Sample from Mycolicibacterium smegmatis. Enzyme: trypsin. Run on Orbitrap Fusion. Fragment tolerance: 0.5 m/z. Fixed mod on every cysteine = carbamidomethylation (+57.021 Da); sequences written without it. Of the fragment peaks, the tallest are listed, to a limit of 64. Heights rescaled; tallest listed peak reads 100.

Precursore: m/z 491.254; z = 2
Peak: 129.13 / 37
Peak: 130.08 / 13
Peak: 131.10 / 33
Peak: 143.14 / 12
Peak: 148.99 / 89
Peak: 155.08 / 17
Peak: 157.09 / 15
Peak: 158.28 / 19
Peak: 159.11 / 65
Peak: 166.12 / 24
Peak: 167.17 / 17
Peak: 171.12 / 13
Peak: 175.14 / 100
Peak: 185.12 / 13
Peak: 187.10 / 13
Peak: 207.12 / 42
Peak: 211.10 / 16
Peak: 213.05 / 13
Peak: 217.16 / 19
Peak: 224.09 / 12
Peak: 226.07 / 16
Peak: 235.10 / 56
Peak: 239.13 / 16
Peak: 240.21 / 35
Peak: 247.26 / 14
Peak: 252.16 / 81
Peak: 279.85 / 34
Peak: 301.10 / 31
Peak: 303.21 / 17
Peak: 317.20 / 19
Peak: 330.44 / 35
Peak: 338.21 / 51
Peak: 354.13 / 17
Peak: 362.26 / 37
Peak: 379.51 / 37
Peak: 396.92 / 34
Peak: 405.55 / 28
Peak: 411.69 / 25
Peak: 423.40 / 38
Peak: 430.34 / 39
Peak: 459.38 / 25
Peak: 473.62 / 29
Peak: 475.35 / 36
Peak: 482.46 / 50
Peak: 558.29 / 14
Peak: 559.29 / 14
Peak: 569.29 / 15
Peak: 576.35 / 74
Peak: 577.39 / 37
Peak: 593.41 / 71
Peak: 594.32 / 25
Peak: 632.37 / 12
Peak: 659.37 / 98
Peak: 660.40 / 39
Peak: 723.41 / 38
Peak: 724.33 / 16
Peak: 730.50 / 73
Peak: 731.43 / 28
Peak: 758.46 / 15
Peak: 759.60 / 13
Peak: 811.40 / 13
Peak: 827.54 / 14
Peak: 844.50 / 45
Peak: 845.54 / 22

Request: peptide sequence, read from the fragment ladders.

The precursor at m/z 491.254 with charge 2+ has a neutral mass of 980.493 Da.

The y ions, taken from the C-terminus, build up from water plus a proton (19.018):
y1 175.14: +156.12 = R
y3 317.20: +142.06 = a gap consistent with A + A
y4 430.34: +113.14 = L/I
y5 593.41: +163.07 = Y
y6 730.50: +137.09 = H
y7 844.50: +114.00 = N
Final y -> MH+: 137.00 = H

Combined: HNHYL[gap 142.06]R. These steps give only the mass of each gap. L is written for L/I.

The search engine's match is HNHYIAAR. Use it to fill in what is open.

AA weighs 142.074, for the gap of 142.06.
Calculated mass 980.494 Da; observed 980.493 Da.

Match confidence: almost certain
Fragment annotation: 175.14 = y1+ | 252.16 = b2+ | 730.50 = y6+ | 593.41 = y5+ | 235.10 = b2-NH3+ | 482.46 = precursor-H2O++ | 844.50 = y7+ | 430.34 = y4+ | 731.43 = y6+ M+1 | 594.32 = y5+ M+1 | 845.54 = y7+ M+1 | 317.20 = y3+ | 157.09 = y1-H2O+ | 224.09 = a2+